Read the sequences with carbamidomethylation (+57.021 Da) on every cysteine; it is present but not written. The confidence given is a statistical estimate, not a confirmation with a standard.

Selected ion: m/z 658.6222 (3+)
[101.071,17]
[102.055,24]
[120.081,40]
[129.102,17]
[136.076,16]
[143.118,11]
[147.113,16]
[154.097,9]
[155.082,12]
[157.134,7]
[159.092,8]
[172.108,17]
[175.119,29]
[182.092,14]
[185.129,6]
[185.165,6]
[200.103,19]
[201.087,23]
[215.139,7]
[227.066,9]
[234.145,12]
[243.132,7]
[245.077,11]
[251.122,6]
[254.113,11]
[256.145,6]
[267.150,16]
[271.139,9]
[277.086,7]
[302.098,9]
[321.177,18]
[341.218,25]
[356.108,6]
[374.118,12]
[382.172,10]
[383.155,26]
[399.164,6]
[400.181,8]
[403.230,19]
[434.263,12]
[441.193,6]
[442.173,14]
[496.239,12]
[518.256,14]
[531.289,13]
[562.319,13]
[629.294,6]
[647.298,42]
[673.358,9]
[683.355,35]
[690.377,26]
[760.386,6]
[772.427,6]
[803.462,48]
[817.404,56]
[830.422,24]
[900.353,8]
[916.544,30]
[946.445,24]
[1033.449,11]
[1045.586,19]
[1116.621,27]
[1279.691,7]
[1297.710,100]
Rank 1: FFM[Oxidation]ETNNQEGIEDLDR
P(correct): 99%
Modified residues: oxidation on M3
Formula: C83H124N22O32S
Calculated monoisotopic mass: 1972.8473 Da
Bond coverage: 8 of 15
Species: Danio rerio
Precursor neutral mass: 1972.845 Da
Peak annotations:
[101.071,17] imm(Q)
[102.055,24] imm(E)
[120.081,40] imm(F)
[129.102,17] ?
[136.076,16] ?
[143.118,11] ?
[147.113,16] ?
[154.097,9] ?
[155.082,12] ?
[157.134,7] ?
[159.092,8] ?
[172.108,17] ?
[175.119,29] y1
[182.092,14] ?
[185.129,6] ?
[185.165,6] ?
[200.103,19] ?
[201.087,23] ?
[215.139,7] ?
[227.066,9] ?
[234.145,12] ?
[243.132,7] ?
[245.077,11] ?
[251.122,6] y4-NH3²⁺
[254.113,11] ?
[256.145,6] ?
[267.150,16] a2
[271.139,9] ?
[277.086,7] ?
[302.098,9] ?
[321.177,18] ?
[341.218,25] ?
[356.108,6] ?
[374.118,12] ?
[382.172,10] ?
[383.155,26] ?
[399.164,6] ?
[400.181,8] ?
[403.230,19] y3
[434.263,12] ?
[441.193,6] ?
[442.173,14] ?
[496.239,12] ?
[518.256,14] y4
[531.289,13] ?
[562.319,13] ?
[629.294,6] y5-H2O
[647.298,42] y5
[673.358,9] ?
[683.355,35] ?
[690.377,26] ?
[760.386,6] y6
[772.427,6] ?
[803.462,48] ?
[817.404,56] y7
[830.422,24] ?
[900.353,8] b7
[916.544,30] ?
[946.445,24] y8
[1033.449,11] ?
[1045.586,19] ?
[1116.621,27] ?
[1279.691,7] ?
[1297.710,100] ?

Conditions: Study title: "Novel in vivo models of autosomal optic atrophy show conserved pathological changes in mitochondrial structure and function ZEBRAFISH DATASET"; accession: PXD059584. The sample derives from Danio rerio. Conditions of this sample: material: larval heads. Enzyme: trypsin. The spectra were recorded on Q Exactive. Fragment m/z values are singly charged equivalents where a charge could be assigned, and as recorded otherwise.